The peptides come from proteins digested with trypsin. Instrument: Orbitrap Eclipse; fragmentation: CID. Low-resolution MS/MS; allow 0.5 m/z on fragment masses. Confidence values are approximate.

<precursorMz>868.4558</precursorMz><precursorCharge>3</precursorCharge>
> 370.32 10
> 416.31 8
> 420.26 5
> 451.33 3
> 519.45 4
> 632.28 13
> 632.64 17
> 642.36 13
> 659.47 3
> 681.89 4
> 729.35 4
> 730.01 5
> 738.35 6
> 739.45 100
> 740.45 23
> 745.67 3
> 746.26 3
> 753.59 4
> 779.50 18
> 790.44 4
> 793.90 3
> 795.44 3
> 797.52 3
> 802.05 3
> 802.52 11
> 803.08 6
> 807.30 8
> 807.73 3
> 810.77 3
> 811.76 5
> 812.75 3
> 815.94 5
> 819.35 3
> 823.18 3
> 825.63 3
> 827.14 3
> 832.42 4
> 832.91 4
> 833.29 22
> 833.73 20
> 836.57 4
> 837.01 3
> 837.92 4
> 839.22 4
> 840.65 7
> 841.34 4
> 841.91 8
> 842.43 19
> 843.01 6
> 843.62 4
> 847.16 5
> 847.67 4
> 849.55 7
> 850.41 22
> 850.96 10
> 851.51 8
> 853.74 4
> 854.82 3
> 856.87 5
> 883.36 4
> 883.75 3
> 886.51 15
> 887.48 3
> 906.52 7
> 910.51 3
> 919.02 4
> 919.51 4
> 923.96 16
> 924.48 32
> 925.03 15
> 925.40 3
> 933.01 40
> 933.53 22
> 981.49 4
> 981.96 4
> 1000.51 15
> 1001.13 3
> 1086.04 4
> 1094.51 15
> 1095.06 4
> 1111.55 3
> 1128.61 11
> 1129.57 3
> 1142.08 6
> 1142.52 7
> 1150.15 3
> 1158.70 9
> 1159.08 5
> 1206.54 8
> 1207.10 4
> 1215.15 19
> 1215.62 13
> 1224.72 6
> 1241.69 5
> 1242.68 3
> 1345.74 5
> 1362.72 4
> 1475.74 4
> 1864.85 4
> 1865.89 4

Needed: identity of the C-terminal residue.
Arginine, R.

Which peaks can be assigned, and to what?
y3 = 416.31; y5 = 642.36; y6 = 739.45; y6^2+ = 370.32; y7 = 886.51; y8 = 1000.51; y9 = 1128.61; y10 = 1241.69; y14^2+ = 849.55; b8 = 906.52; b11^2+ = 632.64; b12 = 1362.72; b12^2+ = 681.89; b13 = 1475.74; b14^2+ = 802.52; b16^2+ = 933.01; b17^2+ = 981.49; b19^2+ = 1094.51; b20^2+ = 1158.70; b21^2+ = 1215.15; b7-NH3 = 790.44; b12-NH3 = 1345.74; b15-H2O^2+ = 850.41; b16-H2O^2+ = 923.96; a7 = 779.50; y6 M+1 = 740.45; y7 M+1 = 887.48; y9 M+1 = 1129.57; y10 M+1 = 1242.68

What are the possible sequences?
1. QHVESLIVQNDVLQNFPPEQLR | confident, 99%

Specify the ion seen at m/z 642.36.
m/z 642.36, ion y5, the last 5 residues (PEQLR), charge 1+.

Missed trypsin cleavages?
Zero missed sites.